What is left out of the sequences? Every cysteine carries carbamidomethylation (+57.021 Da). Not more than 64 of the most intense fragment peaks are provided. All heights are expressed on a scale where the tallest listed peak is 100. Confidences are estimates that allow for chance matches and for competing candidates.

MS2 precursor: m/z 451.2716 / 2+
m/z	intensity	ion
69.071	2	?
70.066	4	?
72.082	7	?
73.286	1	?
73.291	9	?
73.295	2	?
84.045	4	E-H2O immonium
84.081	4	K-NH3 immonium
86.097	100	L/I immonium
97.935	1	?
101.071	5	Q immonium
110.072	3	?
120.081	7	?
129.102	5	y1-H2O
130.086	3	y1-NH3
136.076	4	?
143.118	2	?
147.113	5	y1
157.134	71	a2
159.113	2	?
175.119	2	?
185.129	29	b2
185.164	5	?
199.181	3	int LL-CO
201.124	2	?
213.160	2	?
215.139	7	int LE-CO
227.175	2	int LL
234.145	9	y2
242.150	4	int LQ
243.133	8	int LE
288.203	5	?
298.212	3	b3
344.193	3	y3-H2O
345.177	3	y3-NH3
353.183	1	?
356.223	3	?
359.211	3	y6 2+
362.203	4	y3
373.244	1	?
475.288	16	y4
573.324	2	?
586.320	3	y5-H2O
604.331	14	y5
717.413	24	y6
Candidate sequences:
* ALLELQSK (0.99)
Modifications: none | Backbone bonds with an ion: 6 of 7 | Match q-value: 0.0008 | Taxon: Nematostella vectensis | Measured neutral mass: 900.529 Da

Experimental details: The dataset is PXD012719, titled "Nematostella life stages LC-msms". Origin (species): Nematostella vectensis. Digestion protease: trypsin. Data were collected with HCD fragmentation on Q Exactive.